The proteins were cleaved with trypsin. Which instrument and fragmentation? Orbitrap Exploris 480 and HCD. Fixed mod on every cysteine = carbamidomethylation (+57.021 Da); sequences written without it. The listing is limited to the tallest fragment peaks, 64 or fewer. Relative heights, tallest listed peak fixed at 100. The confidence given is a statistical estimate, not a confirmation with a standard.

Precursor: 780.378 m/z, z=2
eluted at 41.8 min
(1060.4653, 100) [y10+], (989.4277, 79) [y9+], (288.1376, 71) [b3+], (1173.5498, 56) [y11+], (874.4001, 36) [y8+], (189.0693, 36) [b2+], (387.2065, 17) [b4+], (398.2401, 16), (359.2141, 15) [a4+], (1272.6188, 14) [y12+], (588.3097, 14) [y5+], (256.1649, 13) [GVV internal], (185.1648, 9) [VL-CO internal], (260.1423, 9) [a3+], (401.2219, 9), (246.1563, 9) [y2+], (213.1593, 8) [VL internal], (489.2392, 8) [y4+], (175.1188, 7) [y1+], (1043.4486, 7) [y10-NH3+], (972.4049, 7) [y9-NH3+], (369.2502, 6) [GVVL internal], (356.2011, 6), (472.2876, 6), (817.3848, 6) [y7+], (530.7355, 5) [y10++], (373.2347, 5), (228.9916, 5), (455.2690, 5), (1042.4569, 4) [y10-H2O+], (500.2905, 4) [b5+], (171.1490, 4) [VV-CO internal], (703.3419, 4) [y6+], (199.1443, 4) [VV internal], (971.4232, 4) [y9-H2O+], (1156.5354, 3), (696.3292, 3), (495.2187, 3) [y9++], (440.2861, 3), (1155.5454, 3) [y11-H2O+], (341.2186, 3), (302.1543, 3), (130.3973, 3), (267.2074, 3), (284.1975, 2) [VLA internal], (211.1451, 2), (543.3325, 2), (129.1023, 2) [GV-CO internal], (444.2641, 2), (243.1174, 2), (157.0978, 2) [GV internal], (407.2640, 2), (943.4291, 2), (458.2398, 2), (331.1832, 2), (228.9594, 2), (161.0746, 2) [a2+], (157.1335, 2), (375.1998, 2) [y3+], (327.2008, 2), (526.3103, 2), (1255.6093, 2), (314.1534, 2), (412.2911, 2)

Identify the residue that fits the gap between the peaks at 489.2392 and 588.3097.
The step is 99.0705; valine (V) has residue mass 99.0684 and matches it.

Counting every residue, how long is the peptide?
A total of 15 residues.

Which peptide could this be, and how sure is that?
* MGVVLAN(+0.98)GNDVNEAR: 0.99

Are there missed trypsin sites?
Missed cleavages: none.

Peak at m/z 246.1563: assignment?
m/z 246.1563 is due to y2+, that is, the last 2 residues (AR), charge 1+.